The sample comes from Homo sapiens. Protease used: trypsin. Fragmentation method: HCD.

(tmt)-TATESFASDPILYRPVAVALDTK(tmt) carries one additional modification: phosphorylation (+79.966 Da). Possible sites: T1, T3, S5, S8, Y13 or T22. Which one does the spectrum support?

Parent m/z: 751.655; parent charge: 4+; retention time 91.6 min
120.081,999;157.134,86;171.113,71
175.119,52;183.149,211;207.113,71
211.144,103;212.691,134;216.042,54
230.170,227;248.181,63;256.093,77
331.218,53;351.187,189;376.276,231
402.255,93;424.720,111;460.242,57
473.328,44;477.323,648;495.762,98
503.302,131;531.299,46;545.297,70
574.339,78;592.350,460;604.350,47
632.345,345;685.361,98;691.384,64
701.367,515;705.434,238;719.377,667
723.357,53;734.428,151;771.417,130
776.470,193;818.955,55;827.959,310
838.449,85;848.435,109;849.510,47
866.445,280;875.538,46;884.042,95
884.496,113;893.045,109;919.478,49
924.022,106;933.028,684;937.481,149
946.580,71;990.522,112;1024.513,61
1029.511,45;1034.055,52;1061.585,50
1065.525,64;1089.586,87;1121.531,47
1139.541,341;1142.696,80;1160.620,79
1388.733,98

Result: site Y13, (tmt)-TATESFASDPILY(ph)RPVAVALDTK(tmt). Placement on Y13 fits y12 2+ at 827.959, y14 2+ at 933.028 and b9 at 1139.541; placement on S8 does not. The site that agrees with b5 at 719.377, y14 2+ at 933.028 and b9 at 1139.541 is Y13 and not S5. The ion evidence from y2 at 477.323, y3 at 592.350 and y4 at 705.434 matches a modified Y13 and not a modification on T22.

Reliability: 99%
Peak labels: 120.081 -> immonium F; 171.113 -> VA internal; 183.149 -> PI-CO internal; 211.144 -> PI internal; 216.042 -> immonium Y(ph); 230.170 -> intact tag; 331.218 -> b1; 376.276 -> y1; 402.255 -> b2; 477.323 -> y2; 503.302 -> b3; 574.339 -> y3-H2O; 592.350 -> y3; 604.350 -> a4; 632.345 -> b4; 691.384 -> a5; 701.367 -> b5-H2O; 705.434 -> y4; 719.377 -> b5; 723.357 -> PILY(ph)R internal; 771.417 -> y11 2+; 776.470 -> y5; 818.955 -> y12-H2O 2+; 827.959 -> y12 2+; 838.449 -> a6; 848.435 -> b6-H2O; 866.445 -> b6; 875.538 -> y6; 884.496 -> y13 2+; 919.478 -> b7-H2O; 924.022 -> y14-H2O 2+; 933.028 -> y14 2+; 937.481 -> b7; 946.580 -> y7; 1024.513 -> b8; 1029.511 -> b16 2+; 1034.055 -> y16 2+; 1121.531 -> b9-H2O; 1139.541 -> b9; 1142.696 -> y9